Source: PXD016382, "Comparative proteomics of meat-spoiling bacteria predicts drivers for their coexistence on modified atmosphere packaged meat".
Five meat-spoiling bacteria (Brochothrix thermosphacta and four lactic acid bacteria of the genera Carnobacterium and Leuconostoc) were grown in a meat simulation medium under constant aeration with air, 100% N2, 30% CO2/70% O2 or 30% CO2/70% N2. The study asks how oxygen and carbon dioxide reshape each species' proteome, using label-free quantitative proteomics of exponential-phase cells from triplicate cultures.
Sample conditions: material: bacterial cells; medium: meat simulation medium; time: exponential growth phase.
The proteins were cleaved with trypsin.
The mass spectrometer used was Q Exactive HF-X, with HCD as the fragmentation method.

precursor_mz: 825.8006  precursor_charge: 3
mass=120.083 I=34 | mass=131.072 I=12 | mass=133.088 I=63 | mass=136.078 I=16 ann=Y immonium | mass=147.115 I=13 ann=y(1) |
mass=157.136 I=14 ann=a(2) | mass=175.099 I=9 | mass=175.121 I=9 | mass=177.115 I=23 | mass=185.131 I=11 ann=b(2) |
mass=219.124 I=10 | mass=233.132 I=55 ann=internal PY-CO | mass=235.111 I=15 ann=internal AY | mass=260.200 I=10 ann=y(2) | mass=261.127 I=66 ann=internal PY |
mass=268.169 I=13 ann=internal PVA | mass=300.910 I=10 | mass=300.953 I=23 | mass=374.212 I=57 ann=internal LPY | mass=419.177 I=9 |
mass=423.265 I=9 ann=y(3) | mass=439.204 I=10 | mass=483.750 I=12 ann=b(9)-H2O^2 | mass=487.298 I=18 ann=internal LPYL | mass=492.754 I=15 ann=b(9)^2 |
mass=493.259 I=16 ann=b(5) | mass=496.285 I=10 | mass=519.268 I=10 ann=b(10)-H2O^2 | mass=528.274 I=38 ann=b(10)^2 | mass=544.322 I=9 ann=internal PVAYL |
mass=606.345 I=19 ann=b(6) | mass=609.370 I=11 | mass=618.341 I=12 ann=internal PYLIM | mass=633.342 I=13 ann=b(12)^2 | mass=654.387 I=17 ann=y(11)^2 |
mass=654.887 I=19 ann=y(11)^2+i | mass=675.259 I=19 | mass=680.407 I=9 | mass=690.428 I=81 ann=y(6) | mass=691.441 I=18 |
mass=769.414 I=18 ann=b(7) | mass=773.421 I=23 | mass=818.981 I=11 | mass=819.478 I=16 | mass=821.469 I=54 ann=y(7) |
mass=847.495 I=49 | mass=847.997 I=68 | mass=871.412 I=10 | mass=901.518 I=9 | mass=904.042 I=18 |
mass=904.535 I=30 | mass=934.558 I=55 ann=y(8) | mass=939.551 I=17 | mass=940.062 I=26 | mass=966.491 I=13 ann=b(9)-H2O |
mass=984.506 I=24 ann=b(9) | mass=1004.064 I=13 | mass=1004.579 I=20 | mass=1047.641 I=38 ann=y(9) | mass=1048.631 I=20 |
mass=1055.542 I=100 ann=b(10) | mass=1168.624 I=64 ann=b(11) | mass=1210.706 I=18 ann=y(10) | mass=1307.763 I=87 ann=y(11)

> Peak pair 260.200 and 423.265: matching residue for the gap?
A difference of 163.065 is observed; it matches tyrosine (Y), residue mass 163.063.

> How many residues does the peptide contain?
Residue count: 22.

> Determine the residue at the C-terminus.
Lysine, K.

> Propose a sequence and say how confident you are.
AINGHLYSQALPYLIMPVAYLK (0.99)

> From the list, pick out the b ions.
b2, b5, b6, b7, b9, b10, b11 and b12.

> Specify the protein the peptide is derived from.
Uncharacterized protein (CKN69_01960, A0A2R7ZZM8, Carnobacterium divergens), residues 363 to 384.

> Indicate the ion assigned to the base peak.
Ion b(10) is the peak at m/z 1055.542: the first 10 residues (AINGHLYSQA), charge 1+.